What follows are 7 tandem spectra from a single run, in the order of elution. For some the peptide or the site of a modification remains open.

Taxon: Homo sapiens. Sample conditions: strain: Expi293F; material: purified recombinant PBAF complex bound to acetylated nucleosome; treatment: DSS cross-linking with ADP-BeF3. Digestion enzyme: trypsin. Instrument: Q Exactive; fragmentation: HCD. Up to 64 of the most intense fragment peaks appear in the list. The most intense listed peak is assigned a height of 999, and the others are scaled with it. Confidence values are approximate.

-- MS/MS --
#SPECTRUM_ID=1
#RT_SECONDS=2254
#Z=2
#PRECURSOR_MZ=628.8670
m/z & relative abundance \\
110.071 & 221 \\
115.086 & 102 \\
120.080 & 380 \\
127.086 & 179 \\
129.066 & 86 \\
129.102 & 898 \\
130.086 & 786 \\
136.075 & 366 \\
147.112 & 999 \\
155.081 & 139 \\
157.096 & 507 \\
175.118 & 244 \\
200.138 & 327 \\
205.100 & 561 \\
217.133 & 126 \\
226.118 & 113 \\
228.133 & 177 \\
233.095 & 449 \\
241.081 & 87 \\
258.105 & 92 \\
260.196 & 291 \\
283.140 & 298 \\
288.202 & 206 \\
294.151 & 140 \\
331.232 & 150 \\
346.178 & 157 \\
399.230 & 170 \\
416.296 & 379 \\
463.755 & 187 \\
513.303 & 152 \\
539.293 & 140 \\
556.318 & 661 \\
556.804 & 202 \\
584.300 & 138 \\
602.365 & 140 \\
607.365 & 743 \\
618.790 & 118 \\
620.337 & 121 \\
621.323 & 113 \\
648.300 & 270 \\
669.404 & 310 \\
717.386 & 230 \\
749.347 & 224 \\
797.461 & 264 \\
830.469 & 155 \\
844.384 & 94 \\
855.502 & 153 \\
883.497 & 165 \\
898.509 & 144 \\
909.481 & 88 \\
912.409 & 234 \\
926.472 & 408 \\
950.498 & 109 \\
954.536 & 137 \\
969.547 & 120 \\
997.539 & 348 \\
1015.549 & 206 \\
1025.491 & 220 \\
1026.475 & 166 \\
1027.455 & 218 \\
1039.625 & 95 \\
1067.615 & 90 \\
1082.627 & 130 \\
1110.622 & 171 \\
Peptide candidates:
  K(carb)RLDIQEALK | 70%
  (carb)-KRLDIQEALK | 15%
From protein: SWI/SNF-related matrix-associated actin-dependent regulator of chromatin subfamily D member 1 (SMARCD1, Q96GM5)
What each peak is for the first candidate:
147.112: y1
129.102: y1-H2O
130.086: y1-NH3
556.318: b4
997.539: b8
669.404: b5
260.196: y2
797.461: b6
463.755: b7^2+
1110.622: b9
399.230: b6^2+
331.232: y3
539.293: b4-NH3
1082.627: a9
969.547: a8
1067.615: y9-H2O
909.481: b7-NH3

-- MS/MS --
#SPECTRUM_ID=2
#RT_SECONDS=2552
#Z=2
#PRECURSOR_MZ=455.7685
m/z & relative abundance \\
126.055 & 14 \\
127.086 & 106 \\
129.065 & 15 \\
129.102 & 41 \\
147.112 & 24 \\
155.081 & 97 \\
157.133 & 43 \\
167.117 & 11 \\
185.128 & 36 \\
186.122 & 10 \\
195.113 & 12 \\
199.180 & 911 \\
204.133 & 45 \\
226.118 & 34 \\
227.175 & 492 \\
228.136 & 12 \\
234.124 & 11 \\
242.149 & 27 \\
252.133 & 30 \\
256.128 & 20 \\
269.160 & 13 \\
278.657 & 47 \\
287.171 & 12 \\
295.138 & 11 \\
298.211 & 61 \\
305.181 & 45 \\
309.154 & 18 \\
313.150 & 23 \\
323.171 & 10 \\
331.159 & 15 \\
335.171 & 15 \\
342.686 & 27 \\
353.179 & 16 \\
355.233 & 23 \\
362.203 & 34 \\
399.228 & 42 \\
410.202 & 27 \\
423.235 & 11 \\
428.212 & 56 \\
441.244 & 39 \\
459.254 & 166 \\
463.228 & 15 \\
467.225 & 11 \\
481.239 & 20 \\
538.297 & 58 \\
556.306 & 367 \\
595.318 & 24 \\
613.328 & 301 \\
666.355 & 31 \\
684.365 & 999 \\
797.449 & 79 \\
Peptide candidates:
  LLAGPPGTGK | 99%
Precursor error: -6.5 ppm
What each peak is:
684.365: y8
199.180: a2
227.175: b2
556.306: y6
613.328: y7
459.254: y5
127.086: internal GP-CO
155.081: internal GP
797.449: y9
298.211: b3
538.297: y6-H2O
278.657: y6^2+
204.133: y2
305.181: y3
157.133: internal LA-CO
399.228: y9^2+
129.102: y1-H2O
441.244: y5-H2O
185.128: internal LA
226.118: internal AGP
362.203: y4
666.355: y8-H2O
252.133: internal GPP
242.149: internal LAG
410.202: internal PPGTG
342.686: y8^2+
595.318: y7-H2O
147.112: y1
355.233: b4
313.150: internal PGTG
256.128: internal PGT
309.154: internal GPPG
353.179: internal PPGT
129.065: internal AG
195.113: internal PP
287.171: y3-H2O
167.117: internal PP-CO
323.171: internal AGPP
186.122: y2-H2O

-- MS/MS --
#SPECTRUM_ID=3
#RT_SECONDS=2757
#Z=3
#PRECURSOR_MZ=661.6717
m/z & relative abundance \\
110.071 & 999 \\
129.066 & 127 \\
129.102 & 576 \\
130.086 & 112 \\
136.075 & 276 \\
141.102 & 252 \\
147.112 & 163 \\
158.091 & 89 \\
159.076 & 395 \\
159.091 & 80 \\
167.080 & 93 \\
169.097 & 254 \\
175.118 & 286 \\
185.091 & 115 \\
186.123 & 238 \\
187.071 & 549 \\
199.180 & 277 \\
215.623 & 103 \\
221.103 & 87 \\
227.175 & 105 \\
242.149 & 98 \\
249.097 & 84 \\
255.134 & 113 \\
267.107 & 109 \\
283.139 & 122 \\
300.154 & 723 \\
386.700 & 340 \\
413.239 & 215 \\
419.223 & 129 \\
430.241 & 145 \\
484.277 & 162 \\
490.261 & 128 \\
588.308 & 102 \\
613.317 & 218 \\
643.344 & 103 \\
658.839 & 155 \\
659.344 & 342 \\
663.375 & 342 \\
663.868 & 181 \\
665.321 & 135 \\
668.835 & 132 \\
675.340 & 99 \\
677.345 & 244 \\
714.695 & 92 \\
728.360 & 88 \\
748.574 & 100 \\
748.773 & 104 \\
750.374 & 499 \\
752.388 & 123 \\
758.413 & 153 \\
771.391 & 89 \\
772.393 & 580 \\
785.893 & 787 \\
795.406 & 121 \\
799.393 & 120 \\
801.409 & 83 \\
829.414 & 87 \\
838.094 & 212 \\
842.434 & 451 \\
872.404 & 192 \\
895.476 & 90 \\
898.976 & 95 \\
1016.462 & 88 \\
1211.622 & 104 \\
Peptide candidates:
  DALLAGLK(cam)QDEPGQAGSQK | 70%
What each peak is:
785.893: y15^2+
300.154: b3
772.393: y8
129.102: y1-H2O
187.071: b2
750.374: y14^2+
842.434: y16^2+
159.076: a2
386.700: y8^2+
199.180: internal LL-CO
413.239: b4
147.112: y1
484.277: b5
665.321: y12^2+
419.223: y4
490.261: y5
129.066: internal AG
283.139: internal PGQ
130.086: y1-NH3
227.175: internal LL
1211.622: b11
675.340: y7
242.149: internal LAG
898.976: y17^2+
1016.462: y10

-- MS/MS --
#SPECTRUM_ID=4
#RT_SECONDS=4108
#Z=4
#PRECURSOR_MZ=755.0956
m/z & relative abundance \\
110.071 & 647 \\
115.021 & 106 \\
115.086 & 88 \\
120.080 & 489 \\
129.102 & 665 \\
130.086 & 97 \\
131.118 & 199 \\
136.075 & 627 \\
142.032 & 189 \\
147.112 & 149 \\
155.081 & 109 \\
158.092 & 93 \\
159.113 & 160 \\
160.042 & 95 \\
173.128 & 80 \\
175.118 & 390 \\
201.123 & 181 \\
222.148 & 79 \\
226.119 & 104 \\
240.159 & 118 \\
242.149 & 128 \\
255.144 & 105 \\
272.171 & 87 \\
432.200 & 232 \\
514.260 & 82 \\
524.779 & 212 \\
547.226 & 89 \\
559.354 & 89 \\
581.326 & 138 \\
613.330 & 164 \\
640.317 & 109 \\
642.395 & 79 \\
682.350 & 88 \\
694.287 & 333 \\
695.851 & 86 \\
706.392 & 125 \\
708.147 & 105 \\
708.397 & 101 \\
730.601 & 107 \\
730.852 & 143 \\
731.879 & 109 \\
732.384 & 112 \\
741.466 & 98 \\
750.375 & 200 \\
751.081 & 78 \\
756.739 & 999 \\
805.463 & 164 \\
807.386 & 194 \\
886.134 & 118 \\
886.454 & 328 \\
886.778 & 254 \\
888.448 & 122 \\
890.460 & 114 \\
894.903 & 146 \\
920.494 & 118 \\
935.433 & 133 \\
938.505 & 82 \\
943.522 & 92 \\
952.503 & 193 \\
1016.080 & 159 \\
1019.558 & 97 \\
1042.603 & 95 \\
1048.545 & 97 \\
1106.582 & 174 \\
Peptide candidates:
  LQDSHDKEYIN(deam)GDKYFQQIFDC(cam)PR | 80%
What each peak is:
110.071: imm(H)
136.075: imm(Y)
120.080: imm(F)
175.118: y1
694.287: y5
432.200: y3
807.386: y6
894.903: y14^2+
935.433: y7
242.149: b2
255.144: y2-NH3
158.092: y1-NH3
547.226: y4
272.171: y2

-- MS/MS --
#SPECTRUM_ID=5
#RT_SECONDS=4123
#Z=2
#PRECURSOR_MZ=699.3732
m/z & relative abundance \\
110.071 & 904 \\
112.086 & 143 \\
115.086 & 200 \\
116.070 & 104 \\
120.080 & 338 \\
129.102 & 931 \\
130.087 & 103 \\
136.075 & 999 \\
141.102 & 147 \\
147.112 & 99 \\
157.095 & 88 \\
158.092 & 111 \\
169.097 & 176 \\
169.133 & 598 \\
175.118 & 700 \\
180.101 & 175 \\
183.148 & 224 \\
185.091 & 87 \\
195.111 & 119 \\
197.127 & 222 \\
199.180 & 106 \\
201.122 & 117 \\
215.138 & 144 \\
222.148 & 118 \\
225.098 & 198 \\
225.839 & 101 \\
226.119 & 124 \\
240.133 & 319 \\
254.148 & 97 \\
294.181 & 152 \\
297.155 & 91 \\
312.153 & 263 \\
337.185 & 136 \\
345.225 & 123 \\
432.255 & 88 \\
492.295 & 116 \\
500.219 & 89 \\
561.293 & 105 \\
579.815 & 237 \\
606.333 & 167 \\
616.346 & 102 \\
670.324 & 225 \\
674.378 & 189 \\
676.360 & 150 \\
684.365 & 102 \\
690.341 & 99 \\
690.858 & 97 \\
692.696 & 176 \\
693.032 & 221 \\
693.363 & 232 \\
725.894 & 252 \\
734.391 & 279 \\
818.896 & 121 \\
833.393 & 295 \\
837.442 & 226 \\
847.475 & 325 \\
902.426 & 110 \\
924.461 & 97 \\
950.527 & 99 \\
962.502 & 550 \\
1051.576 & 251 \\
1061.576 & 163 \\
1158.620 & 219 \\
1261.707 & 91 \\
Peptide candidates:
  (pyro)-EKPVDLQNFGLR | 35%
What each peak is:
175.118: y1
962.502: y8
120.080: imm(F)
847.475: y7
240.133: b2
734.391: y6
312.153: internal PVD
579.815: y10^2+
1158.620: y10
606.333: y5
1061.576: y9
112.086: imm(R-NH3)
337.185: b3
345.225: y3
492.295: y4
158.092: y1-NH3

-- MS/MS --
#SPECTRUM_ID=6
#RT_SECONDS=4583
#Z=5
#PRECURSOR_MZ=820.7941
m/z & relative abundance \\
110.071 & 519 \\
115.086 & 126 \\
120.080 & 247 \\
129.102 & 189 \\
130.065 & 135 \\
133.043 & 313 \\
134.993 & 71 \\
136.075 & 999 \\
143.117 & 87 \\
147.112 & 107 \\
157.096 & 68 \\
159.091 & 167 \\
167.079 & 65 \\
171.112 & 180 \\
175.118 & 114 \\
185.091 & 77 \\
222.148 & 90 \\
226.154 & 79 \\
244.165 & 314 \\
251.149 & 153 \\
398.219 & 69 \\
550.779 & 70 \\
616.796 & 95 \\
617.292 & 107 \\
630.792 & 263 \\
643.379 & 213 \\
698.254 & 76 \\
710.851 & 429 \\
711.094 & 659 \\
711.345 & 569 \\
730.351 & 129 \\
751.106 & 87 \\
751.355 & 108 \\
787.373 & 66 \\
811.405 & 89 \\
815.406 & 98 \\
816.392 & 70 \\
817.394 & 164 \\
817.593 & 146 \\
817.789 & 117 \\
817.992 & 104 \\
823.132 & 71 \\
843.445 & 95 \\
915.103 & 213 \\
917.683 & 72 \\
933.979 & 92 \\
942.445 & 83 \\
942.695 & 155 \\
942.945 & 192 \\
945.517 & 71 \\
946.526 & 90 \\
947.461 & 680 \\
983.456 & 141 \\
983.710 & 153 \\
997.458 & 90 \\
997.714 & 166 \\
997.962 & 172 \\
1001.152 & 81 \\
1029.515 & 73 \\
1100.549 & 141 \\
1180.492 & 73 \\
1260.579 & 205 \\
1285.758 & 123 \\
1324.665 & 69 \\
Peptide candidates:
  LGYTTGHIWAC(cam)PPSEGDDYIFHC(cam)HPPD(-h2o)QKIPKPKR | 30%
What each peak is:
136.075: imm(Y)
947.461: y24^3+
110.071: imm(H)
133.043: imm(C(cam))
630.792: b11^2+
120.080: imm(F)
1260.579: b11
171.112: b2
159.091: imm(W)
817.394: precursor-NH3^5+
251.149: internal HI
817.593: precursor-NH3^5+ isotope
1100.549: b10
730.351: b7
1285.758: y11
817.789: precursor-NH3^5+ 2nd isotope
175.118: y1
817.992: precursor-NH3^5+ 3rd isotope
143.117: a2
226.154: internal PK
185.091: internal PS
1029.515: b9
550.779: b10^2+
398.219: internal IFH
157.096: internal PS-CO

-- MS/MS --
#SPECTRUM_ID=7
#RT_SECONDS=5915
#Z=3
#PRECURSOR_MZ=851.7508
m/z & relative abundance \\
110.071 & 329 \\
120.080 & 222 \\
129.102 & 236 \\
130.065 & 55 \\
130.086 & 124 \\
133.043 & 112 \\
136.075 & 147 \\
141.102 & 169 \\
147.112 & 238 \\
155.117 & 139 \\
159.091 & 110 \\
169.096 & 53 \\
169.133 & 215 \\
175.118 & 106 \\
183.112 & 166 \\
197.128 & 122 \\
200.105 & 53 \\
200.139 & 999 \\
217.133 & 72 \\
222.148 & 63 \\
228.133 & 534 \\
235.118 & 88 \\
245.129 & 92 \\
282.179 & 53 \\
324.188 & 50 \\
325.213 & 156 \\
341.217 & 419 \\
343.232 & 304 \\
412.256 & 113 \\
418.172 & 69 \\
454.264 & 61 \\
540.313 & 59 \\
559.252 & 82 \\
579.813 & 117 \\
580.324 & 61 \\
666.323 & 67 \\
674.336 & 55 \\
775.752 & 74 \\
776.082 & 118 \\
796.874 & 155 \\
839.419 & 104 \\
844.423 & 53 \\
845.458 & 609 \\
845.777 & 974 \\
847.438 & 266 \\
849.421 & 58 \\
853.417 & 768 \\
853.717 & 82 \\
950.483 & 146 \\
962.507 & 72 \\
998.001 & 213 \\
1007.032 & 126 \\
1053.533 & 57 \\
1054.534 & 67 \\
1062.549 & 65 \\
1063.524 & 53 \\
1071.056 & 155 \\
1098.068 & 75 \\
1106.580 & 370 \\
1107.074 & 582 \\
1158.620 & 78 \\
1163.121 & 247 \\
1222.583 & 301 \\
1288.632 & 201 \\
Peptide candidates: not identified